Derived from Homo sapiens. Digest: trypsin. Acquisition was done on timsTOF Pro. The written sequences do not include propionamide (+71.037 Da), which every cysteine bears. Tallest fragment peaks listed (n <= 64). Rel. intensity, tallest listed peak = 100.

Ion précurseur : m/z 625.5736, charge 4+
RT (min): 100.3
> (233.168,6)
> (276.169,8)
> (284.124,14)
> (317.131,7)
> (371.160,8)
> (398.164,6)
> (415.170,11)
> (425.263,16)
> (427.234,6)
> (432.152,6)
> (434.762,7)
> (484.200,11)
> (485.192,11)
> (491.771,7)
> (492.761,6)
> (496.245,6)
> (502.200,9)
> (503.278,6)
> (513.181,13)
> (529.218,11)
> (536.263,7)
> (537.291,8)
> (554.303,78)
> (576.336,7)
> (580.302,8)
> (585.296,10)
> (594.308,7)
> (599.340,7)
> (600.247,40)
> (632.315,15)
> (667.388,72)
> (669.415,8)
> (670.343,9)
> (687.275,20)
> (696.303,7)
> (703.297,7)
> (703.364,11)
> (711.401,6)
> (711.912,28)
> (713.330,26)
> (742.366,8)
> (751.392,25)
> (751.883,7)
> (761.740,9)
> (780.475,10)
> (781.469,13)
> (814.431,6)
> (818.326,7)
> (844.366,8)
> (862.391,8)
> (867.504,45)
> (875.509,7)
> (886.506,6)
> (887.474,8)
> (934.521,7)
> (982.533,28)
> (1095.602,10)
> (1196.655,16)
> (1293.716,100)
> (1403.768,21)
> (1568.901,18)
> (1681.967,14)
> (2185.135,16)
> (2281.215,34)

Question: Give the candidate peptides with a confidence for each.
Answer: MSPDAMNALFKPTIDSIIEHLR
Confidence: 0.99

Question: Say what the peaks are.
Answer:
276.17 → int(FK)
284.12 → int(PDA)
425.26 → y3
432.15 → int(DAMN)
491.77 → y8++
502.20 → b5
554.30 → y4
600.25 → int(PDAMNA)
667.39 → y5
711.40 → y12++
780.48 → y6
818.33 → b8
867.50 → y7
982.53 → y8
1095.60 → y9
1196.66 → y10
1293.72 → y11
1568.90 → y13
1681.97 → y14
2281.22 → y20

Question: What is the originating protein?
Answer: Heat shock 70 kDa protein 12A (HSPA12A, O43301), residues 443 to 464.

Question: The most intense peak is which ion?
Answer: The signal at m/z 1293.716 is annotated y11: the last 11 residues (PTIDSIIEHLR), charge 1+.

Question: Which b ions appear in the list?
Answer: b5 and b8.